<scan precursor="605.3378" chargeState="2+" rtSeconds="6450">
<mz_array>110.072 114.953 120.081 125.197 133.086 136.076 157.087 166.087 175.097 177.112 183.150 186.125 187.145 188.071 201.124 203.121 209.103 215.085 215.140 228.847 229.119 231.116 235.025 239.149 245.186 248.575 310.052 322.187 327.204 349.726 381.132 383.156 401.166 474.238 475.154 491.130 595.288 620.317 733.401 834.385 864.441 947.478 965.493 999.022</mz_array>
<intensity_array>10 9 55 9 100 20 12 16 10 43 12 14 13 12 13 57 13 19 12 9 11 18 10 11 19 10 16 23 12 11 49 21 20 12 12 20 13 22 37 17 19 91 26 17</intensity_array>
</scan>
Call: AHIPNSIMTIL
Est. probability: 99%
Chemical formula: C54H92N14O15S
Error: +1.9 ppm
Taxon: Homo sapiens
Neutral mass: 1208.661 Da
Order not shown by the fragments: A1-H2, P4-S6
Labelled peaks: 110.072 immonium H, 209.103 b2, 245.186 y2, 322.187 b3, 474.238 b9-H2O++, 620.317 b6, 733.401 b7, 864.441 b8, 947.478 b9-H2O, 965.493 b9

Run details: This sample is of Homo sapiens origin. The sample: material: primary tumor tissue (colon); clinical group: colorectal adenocarcinoma; extract: HLA class I peptides (W6/32 immunoprecipitation). Undigested sample; no protease applied. What were the spectra measured on? Orbitrap Ascend.